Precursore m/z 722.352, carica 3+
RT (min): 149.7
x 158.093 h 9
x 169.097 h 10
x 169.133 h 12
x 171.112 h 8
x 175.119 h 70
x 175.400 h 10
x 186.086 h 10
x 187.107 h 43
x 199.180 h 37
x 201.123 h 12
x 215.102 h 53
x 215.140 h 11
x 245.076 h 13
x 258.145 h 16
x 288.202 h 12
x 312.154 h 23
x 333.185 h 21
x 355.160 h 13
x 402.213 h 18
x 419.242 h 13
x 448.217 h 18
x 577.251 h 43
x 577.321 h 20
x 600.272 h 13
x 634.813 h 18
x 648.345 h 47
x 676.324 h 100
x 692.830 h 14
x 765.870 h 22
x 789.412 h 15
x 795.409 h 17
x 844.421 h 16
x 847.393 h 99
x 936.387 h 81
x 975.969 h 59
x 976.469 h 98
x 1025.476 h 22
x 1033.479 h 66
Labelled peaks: {"y_1+": 175.119, "y_3+": 419.242, "y_6+": 648.345, "y_7+": 795.409, "y_11++": 634.813, "y_13++": 765.870, "y_14++": 847.393, "y_17++": 975.969, "y_18++": 1033.479, "b_2+": 215.102, "y_1-NH3+": 158.093, "y_3-NH3+": 402.213, "a_2+": 187.107, "int GL": 171.112, "int SGL": 258.145, "y_17++ isotope": 976.469}
Proposed peptides:
#1 VDSGLYFDRDTTFAGTPFR: 0.90
Modified residues: none | Formula: C98H141N25O31 | Theoretical neutral mass: 2164.0225 Da | Bond coverage: 9 of 18 | From protein: LPS-assembly protein LptD (lptD, Q9I5U2) | Taxon: Pseudomonas aeruginosa | Neutral mass: 2164.034 Da | Order not shown by the fragments: S3-L5, F7-D8, R9-T12, A14-T16, P17-F18

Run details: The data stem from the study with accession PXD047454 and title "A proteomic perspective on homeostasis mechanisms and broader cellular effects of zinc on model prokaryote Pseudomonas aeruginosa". The origin of the sample is Pseudomonas aeruginosa PAO1. Recorded for this sample: material: cells; medium: M9 minimal medium; time: 16 h (mid-log phase). Digest: trypsin. The mass spectrometer used for acquisition was Q Exactive.